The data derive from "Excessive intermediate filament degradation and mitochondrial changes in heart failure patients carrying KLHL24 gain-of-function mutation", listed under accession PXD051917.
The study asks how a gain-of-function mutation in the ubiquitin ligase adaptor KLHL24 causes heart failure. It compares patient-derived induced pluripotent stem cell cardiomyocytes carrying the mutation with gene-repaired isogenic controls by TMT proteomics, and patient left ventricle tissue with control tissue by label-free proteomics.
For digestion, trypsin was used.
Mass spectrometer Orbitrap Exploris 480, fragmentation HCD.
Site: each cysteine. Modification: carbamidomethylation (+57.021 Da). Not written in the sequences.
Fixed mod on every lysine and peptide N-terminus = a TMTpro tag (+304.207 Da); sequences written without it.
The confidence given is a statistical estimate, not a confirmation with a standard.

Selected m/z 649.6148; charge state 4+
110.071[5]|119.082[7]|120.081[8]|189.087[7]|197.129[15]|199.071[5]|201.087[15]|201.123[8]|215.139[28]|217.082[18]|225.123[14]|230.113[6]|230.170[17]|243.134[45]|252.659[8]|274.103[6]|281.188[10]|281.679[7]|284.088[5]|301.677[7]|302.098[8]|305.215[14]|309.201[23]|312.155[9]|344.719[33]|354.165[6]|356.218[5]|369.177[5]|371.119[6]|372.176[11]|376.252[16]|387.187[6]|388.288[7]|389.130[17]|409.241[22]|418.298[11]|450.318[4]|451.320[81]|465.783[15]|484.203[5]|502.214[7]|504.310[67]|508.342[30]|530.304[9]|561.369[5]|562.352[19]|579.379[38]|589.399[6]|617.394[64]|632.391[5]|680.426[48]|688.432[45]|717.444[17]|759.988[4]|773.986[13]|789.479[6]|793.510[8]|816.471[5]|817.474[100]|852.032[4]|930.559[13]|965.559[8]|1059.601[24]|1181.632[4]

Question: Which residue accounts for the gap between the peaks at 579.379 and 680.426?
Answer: The distance between the peaks is 101.047, which fits the residue mass of threonine (T), 101.048.

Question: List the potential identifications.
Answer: AQLAELELELSEGDITQK
Reliability: very strong, 99%
Competing matches: nothing close

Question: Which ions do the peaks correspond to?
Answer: 817.474 b5, 451.320 y1, 504.310 b2, 617.394 b3, 680.426 y3, 688.432 b4, 243.134 int(EL), 579.379 y2, 215.139 int(IT), 1059.601 b7, 562.352 y2-NH3, 217.082 int(SE), 389.130 int(SEGD), 376.252 b1, 201.087 int(AE), 197.129 int(IT-H2O), 225.123 int(EL-H2O), 305.215 cleaved tag, 930.559 b6, 372.176 int(ELE), 201.123 int(LS), 965.559 y6, 793.510 y4, 302.098 int(EGD), 189.087 int(SE-CO), 281.679 y2-NH3++, 387.187 int(LSEG), 589.399 a3, 230.113 int(TQ), 354.165 int(ELE-H2O), 274.103 int(SEG), 789.479 a5, 199.071 int(SE-H2O), 284.088 int(EGD-H2O), 356.218 int(LEL), 561.369 y2-H2O, 1181.632 y8

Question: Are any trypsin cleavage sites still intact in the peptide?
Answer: None.